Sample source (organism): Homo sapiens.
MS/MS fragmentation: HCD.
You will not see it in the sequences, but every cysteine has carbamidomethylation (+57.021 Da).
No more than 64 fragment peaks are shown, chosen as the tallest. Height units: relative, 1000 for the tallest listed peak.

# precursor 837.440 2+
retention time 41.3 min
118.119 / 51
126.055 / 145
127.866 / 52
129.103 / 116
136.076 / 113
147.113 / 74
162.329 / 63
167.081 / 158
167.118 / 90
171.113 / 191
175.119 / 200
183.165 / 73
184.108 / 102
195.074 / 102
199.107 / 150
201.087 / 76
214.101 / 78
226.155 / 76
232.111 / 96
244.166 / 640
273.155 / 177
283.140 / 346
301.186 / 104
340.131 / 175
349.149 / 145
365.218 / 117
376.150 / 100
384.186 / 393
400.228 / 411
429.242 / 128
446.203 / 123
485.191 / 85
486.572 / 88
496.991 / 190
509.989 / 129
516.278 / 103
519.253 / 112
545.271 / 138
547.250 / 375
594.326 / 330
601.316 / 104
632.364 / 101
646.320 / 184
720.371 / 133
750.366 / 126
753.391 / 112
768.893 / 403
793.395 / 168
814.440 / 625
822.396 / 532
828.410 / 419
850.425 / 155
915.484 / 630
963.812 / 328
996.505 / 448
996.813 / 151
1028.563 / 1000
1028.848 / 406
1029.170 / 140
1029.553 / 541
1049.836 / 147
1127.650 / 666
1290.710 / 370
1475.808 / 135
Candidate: TPGQYVLTGLQSGQPK
Estimated probability: 90%
Protein match: SHC-transforming protein 1 (SHC1, P29353); Residues: 516-531; Species: Homo sapiens; Neutral mass: 1672.865 Da
Peak assignments:
118.119 / 51 none
126.055 / 145 none
127.866 / 52 none
129.103 / 116 y1-H2O
136.076 / 113 Y immonium
147.113 / 74 y1
162.329 / 63 none
167.081 / 158 none
167.118 / 90 none
171.113 / 191 a2
175.119 / 200 none
183.165 / 73 none
184.108 / 102 none
195.074 / 102 none
199.107 / 150 b2
201.087 / 76 none
214.101 / 78 none
226.155 / 76 y2-H2O
232.111 / 96 none
244.166 / 640 y2
273.155 / 177 none
283.140 / 346 internal-PGQ
301.186 / 104 none
340.131 / 175 none
349.149 / 145 internal-GQY
365.218 / 117 none
376.150 / 100 none
384.186 / 393 b4
400.228 / 411 none
429.242 / 128 y4
446.203 / 123 internal-PGQY
485.191 / 85 none
486.572 / 88 none
496.991 / 190 none
509.989 / 129 none
516.278 / 103 y5
519.253 / 112 a5
545.271 / 138 internal-PGQYV
547.250 / 375 b5
594.326 / 330 none
601.316 / 104 none
632.364 / 101 none
646.320 / 184 b6
720.371 / 133 none
750.366 / 126 none
753.391 / 112 none
768.893 / 403 none
793.395 / 168 none
814.440 / 625 y8
822.396 / 532 none
828.410 / 419 none
850.425 / 155 none
915.484 / 630 y9
963.812 / 328 none
996.505 / 448 none
996.813 / 151 none
1028.563 / 1000 y10
1028.848 / 406 none
1029.170 / 140 none
1029.553 / 541 none
1049.836 / 147 none
1127.650 / 666 y11
1290.710 / 370 y12
1475.808 / 135 y14